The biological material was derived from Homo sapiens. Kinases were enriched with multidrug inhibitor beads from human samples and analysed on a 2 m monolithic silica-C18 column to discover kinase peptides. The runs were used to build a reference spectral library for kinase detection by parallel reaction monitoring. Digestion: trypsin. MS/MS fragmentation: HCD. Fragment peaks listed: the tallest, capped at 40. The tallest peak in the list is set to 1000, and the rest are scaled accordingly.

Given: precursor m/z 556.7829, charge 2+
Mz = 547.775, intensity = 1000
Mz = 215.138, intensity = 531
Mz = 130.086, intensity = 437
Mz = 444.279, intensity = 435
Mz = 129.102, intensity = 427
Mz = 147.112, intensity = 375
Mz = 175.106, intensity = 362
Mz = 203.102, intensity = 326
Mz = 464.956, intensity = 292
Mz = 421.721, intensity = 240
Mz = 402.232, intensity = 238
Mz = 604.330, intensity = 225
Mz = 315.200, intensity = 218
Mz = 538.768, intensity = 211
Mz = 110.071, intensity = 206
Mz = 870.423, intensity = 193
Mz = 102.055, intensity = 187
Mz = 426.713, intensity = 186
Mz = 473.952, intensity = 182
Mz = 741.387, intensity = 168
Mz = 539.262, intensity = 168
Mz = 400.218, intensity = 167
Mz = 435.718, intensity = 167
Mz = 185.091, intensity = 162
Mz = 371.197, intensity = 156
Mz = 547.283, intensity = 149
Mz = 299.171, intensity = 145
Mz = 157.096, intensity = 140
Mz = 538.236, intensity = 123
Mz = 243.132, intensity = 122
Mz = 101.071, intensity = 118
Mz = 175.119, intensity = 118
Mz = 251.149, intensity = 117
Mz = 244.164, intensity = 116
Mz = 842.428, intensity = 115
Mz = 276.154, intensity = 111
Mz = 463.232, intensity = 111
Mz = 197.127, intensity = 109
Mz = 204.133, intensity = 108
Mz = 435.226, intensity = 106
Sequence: Q(+0.98)IEHTLNEK [confident, 99%]
Calculated monoisotopic mass: 1111.5510 Da
Mass error: +0.3 ppm
Cleavages seen: 5 of 8
Measured neutral mass: 1111.551 Da
Fragment ions: y1 (147.11) | y2 (276.15) | y5 (604.33) | y6 (741.39) | y6^2 (371.20) | y7 (870.42) | y7^2 (435.72) | b2 (243.13) | y1-18 (129.10) | y1-17 (130.09) | y7-18^2 (426.71) | a1 (102.06) | a2 (215.14) | prec-18^2 (547.78) | immonium H (110.07)